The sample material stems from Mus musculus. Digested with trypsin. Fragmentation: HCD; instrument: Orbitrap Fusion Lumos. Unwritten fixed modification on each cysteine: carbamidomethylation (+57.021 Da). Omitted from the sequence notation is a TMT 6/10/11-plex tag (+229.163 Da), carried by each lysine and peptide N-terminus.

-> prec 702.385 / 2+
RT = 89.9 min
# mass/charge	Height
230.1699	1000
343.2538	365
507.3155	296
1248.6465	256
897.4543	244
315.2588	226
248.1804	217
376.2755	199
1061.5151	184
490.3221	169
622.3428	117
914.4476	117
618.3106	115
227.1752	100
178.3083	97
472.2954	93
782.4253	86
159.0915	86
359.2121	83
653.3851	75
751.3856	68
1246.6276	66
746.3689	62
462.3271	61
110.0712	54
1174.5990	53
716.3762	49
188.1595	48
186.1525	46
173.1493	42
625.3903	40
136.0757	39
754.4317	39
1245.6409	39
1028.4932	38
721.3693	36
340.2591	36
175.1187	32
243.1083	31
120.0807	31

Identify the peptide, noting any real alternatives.
LFYEDMK
ID confidence: firm

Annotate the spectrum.
120.0807: immonium F | 136.0757: immonium Y | 230.1699: intact tag | 315.2588: a1 | 343.2538: b1 | 376.2755: y1 | 462.3271: a2 | 490.3221: b2 | 507.3155: y2 | 622.3428: y3 | 625.3903: a3 | 653.3851: b3 | 751.3856: y4 | 754.4317: a4 | 782.4253: b4 | 897.4543: b5 | 914.4476: y5 | 1028.4932: b6 | 1061.5151: y6

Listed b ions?
b1, b2, b3, b4, b5 and b6.

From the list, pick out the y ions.
y1, y2, y3, y4, y5 and y6.

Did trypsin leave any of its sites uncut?
Zero.

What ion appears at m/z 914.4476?
Assignment for m/z 914.4476: y5, i.e. the last 5 residues (YEDMK), charge 1+.